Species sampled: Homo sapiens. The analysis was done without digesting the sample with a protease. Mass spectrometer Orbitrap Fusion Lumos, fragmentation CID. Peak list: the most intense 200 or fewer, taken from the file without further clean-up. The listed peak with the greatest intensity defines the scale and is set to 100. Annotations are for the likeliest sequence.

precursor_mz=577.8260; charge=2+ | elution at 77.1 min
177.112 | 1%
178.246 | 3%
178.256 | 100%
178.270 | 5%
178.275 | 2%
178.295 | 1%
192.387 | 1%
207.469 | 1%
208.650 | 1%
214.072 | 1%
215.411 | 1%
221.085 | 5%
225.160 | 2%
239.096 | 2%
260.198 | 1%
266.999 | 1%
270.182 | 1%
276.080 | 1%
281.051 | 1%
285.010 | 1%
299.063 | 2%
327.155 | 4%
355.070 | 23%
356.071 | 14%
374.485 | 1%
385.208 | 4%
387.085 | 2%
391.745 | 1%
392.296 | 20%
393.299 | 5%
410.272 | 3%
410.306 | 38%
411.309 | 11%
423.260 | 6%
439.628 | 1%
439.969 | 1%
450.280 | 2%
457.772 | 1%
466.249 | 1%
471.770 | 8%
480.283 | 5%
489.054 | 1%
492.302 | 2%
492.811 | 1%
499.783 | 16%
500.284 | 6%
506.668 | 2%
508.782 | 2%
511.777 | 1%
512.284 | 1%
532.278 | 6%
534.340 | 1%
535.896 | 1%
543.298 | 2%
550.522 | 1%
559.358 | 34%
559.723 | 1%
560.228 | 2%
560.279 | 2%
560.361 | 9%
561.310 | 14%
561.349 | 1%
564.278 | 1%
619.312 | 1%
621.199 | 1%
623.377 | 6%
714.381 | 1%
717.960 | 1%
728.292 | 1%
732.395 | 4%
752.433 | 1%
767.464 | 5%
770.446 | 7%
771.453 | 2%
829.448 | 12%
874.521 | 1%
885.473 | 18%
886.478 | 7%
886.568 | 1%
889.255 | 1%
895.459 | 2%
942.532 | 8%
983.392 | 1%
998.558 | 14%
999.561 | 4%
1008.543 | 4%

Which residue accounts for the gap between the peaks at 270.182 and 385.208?
Peak-to-peak difference 115.026; matches aspartate (D), residue mass 115.027.

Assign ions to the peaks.
mz,ion
260.20,y(2)
270.18,b(3)
385.21,b(4)
423.26,y(3)
499.78,y(8)^2+
500.28,y(8)^2+ isotope
532.28,b(5)
619.31,b(6)
623.38,y(5)
714.38,b(7)-H2O
732.40,b(7)
752.43,y(6)-H2O
770.45,y(6)
771.45,y(6) isotope
885.47,y(7)
886.48,y(7) isotope
895.46,b(8)
998.56,y(8)
999.56,y(8) isotope
1008.54,b(9)

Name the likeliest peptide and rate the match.
GVIDFSLYLK (99%)

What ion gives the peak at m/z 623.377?
The ion y(5) gives the peak at m/z 623.377; it corresponds to the last 5 residues (SLYLK), charge 1+.